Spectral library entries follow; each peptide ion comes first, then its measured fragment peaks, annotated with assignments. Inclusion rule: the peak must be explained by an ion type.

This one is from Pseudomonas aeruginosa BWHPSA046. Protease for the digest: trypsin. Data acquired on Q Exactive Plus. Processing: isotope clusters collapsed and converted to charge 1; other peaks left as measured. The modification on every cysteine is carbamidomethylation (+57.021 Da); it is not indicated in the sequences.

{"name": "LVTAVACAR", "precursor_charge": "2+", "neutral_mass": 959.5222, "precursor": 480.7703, "mass": [72.082, 74.061, 86.097, 175.119, 185.165, 213.160, 477.224, 576.293, 647.330, 748.377], "h": [64, 13, 100, 31, 73, 28, 24, 35, 25, 98], "annotation": ["imm. V", "imm. T", "imm. L/I", "y1", "a2", "b2", "y4", "y5", "y6", "y7"]}
Reliability: 0.99

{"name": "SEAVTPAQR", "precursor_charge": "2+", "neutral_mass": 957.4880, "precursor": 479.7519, "mass": [70.066, 72.082, 189.087, 217.083, 288.120, 471.268, 572.318, 742.420], "h": [43, 46, 43, 100, 83, 55, 98, 67], "annotation": ["imm. P", "imm. V", "a2", "b2", "b3", "y4", "y5", "y7"]}
Reliability: 0.99

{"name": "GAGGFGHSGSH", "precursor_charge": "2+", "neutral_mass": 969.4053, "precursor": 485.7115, "mass": [101.072, 110.072, 120.081, 129.066, 156.077, 243.109, 300.130, 364.659, 387.163, 393.172, 457.201, 524.222, 581.245, 842.357, 970.411], "h": [47, 46, 18, 33, 34, 12, 12, 12, 38, 13, 41, 16, 41, 100, 32], "annotation": ["a2", "imm. H", "imm. F", "b2", "y1", "b4", "y3", "b9^2", "y4", "y8^2", "y10^2", "y5", "y6", "y9", "prec"]}
Reliability: 0.99

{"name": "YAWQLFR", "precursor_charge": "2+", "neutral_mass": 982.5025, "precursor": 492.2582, "mass": [84.045, 86.097, 101.072, 120.081, 136.076, 159.092, 175.119, 207.113, 235.109, 315.145, 322.187, 435.271, 546.303, 563.331, 749.407, 820.447], "h": [4, 72, 5, 19, 100, 46, 22, 49, 13, 6, 7, 16, 16, 38, 76, 40], "annotation": ["imm. Q-NH3", "imm. L/I", "imm. Q", "imm. F", "imm. Y", "imm. W", "y1", "a2", "b2", "WQ internal", "y2", "y3", "y4-NH3", "y4", "y5", "y6"]}
Reliability: 0.99

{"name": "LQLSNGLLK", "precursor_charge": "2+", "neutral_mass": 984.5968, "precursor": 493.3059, "mass": [84.045, 84.081, 86.097, 87.056, 129.103, 147.113, 225.123, 242.149, 260.196, 427.758, 544.345, 631.373, 744.461, 855.489, 872.521], "h": [8, 5, 100, 10, 6, 4, 11, 21, 3, 5, 3, 12, 40, 9, 3], "annotation": ["imm. Q-NH3", "imm. K-NH3", "imm. L/I", "imm. N", "y1-H2O", "y1", "b2-NH3", "b2", "y2", "y8-H2O^2", "y5", "y6", "y7", "y8-NH3", "y8"]}
Reliability: 0.99